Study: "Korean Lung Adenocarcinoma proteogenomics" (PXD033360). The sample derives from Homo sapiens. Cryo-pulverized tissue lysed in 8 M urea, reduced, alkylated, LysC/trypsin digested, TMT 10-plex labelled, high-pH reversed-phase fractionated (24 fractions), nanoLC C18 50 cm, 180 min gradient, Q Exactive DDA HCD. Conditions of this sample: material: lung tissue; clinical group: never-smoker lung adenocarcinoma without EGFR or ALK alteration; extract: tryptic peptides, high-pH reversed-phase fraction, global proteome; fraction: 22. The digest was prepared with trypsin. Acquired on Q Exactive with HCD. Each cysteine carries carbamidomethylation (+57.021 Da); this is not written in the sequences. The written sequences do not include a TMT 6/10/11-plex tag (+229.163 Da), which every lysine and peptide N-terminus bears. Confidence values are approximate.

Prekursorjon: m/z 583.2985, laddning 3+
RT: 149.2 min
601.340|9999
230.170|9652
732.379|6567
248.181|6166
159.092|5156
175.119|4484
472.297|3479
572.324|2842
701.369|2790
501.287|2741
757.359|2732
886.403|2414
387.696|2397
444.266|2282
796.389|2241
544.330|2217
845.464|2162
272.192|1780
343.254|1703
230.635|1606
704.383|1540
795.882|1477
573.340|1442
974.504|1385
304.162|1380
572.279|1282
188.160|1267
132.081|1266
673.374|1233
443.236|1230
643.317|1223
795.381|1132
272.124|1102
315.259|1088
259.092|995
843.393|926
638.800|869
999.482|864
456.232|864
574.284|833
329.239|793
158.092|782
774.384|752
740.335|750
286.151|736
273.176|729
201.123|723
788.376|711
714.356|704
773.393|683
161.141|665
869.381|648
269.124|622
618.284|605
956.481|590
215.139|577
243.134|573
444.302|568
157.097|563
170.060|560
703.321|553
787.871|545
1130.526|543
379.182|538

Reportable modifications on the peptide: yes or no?
Modifications to report: none.

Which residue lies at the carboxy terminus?
Arginine, i.e. R.

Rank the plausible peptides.
IEEMLENAERER, 99%

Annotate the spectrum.
y1-NH3: 158.092
y1: 175.119
int LE-CO: 215.139
intact tag: 230.170
y3 2+: 230.635
int LE: 243.134
int EE: 259.092
y2-H2O: 286.151
y2: 304.162
a1: 315.259
b1: 343.254
y6-NH3 2+: 379.182
y6 2+: 387.696
y3-NH3: 443.236
a2: 444.302
b2: 472.297
y4-NH3: 572.279
a3: 573.340
y9 2+: 574.284
b3: 601.340
y10 2+: 638.800
y5-NH3: 643.317
y11 2+: 703.321
a4: 704.383
b4: 732.379
y6-NH3: 757.359
y6: 774.384
b5: 845.464
y7-NH3: 886.403
b6: 974.504
y8-NH3: 999.482
y9-NH3: 1130.526

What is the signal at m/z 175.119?
You are looking at y1 at m/z 175.119, which corresponds to the last residue (R), charge 1+.

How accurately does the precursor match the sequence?
The mass error is -2.1 ppm, as the calculated m/z is 583.2997.